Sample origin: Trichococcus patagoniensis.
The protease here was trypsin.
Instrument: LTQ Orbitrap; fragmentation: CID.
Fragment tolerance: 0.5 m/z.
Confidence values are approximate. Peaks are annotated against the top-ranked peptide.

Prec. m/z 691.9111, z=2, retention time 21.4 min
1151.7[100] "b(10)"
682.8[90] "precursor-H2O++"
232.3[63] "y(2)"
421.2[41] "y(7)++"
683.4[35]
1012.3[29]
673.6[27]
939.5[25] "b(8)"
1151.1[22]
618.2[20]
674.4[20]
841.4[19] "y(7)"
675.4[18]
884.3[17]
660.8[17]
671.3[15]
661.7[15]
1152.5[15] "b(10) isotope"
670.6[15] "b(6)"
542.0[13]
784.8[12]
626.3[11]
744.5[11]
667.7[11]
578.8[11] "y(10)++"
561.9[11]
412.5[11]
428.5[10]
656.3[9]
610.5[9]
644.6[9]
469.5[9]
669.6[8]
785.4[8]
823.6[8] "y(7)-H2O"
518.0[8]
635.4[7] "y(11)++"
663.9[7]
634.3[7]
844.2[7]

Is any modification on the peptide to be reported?
No.

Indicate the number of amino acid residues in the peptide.
Residue count: 12.

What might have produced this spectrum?
LITVDKIRPDGR
ID confidence: 0.99

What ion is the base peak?
Assignment for m/z 1151.7: b(10), i.e. the first 10 residues (LITVDKIRPD), charge 1+.

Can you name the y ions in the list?
y2, y7, y10 and y11.